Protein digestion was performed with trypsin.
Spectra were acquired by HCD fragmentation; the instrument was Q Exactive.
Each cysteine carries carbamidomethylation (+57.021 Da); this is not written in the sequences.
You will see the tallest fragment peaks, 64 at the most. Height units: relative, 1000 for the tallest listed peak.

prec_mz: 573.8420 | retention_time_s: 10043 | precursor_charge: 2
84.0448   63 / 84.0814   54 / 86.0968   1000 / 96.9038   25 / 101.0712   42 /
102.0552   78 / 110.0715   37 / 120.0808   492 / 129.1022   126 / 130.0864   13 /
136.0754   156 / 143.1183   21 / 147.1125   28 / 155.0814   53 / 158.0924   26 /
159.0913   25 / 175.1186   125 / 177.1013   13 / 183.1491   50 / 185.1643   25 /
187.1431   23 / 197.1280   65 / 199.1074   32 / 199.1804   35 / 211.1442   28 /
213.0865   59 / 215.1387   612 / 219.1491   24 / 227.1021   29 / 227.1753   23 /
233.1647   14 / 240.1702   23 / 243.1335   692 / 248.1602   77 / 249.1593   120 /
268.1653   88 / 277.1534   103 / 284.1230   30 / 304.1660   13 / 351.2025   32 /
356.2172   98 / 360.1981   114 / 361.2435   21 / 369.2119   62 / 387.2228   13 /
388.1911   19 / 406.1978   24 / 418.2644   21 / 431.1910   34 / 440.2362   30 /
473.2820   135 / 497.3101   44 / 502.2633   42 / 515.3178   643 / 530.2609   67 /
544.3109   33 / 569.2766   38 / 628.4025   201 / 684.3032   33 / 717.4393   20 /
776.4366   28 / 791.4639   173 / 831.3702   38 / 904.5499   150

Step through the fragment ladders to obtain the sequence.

Precursor m/z = 573.8420, charge = 2+, neutral mass = 1145.669 Da.

Reading from the C-terminal end, the y series starts at water plus a proton (19.018):
y1 147.1125: +128.0947 = K
y2 248.1602: +101.0477 = T
y3 361.2435: +113.0833 = L/I
y4 418.2644: +57.0209 = G
y5 515.3178: +97.0534 = P
y6 628.4025: +113.0847 = L/I
y7 791.4639: +163.0614 = Y
y8 904.5499: +113.0860 = L/I
Interval from the last y ion to the full peptide (MH+): 242.13 = perhaps E + L/I, or K + N (order unknown)

The b series is read from the N-terminus and starts from a proton (1.007):
b2 243.1335: +242.1262 = perhaps E + L/I, or K + N (order unknown)
b3 356.2172: +113.0837 = L/I

The steps fix {242.1262}LYLPGLTK, where a mass stands for residues that they leave open. L stands for leucine or isoleucine, which have the same mass.

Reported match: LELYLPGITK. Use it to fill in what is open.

The gap of 242.1262 is LE, calculated 242.127.
The peptide's calculated mass is 1145.670 Da.

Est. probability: 99%
Labelled peaks:
E-H2O immonium	84.0448
K-NH3 immonium	84.0814
L/I immonium	86.0968
E immonium	102.0552
y1-H2O+	129.1022
y1-NH3+	130.0864
Y immonium	136.0754
y1+	147.1125
int. PG	155.0814
int. LP-CO	183.1491
int. LP	211.1442
a2+	215.1387
b2+	243.1335
y2+	248.1602
y5-H2O++	249.1593
int. LPG	268.1653
int. LY	277.1534
b3+	356.2172
y3+	361.2435
int. PGIT	369.2119
int. ELY	406.1978
y4+	418.2644
y5-H2O+	497.3101
y5+	515.3178
y6+	628.4025
y7+	791.4639
y8+	904.5499